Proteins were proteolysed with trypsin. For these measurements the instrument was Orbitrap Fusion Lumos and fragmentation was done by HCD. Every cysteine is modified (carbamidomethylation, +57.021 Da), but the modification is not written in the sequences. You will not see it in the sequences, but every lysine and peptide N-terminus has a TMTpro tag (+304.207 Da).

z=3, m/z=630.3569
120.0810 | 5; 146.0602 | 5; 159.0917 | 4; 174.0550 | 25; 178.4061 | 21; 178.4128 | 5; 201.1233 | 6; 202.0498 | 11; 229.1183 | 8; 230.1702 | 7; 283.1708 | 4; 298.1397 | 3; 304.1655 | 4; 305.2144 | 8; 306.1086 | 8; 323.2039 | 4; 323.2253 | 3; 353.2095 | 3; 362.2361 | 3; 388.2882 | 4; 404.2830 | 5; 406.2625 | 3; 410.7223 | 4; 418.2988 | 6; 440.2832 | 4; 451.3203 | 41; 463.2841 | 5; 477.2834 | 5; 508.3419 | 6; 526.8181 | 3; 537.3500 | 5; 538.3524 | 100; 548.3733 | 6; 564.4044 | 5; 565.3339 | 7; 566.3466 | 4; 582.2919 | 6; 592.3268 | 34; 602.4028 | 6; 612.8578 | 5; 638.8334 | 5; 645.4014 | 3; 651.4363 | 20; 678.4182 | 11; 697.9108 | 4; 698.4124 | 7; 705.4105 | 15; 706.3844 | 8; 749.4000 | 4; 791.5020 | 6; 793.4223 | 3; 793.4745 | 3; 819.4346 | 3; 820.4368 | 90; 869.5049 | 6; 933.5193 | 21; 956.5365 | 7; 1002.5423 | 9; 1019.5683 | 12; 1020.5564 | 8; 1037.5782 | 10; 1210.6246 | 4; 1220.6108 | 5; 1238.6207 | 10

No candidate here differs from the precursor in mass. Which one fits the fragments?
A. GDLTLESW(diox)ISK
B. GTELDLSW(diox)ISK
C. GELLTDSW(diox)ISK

B: GTELDLSW(diox)ISK. Compare the matched b and y ions: 9 for A, 13 for B and 9 for C.

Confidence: highly likely
Annotation: 451.3203 y1 | 538.3524 y2 | 651.4363 y3 | 869.5049 y4 | 956.5365 y5 | 362.2361 b1 | 463.2841 b2 | 592.3268 b3 | 705.4105 b4 | 820.4368 b5 | 933.5193 b6 | 1020.5564 b7 | 1238.6207 b8 | 1002.5423 b7-H2O | 1220.6108 b8-H2O | 1210.6246 a8 | 201.1233 internal LS | 229.1183 internal LD | 306.1086 internal SW(diox) | 159.0917 imm. W | 305.2144 cleaved tag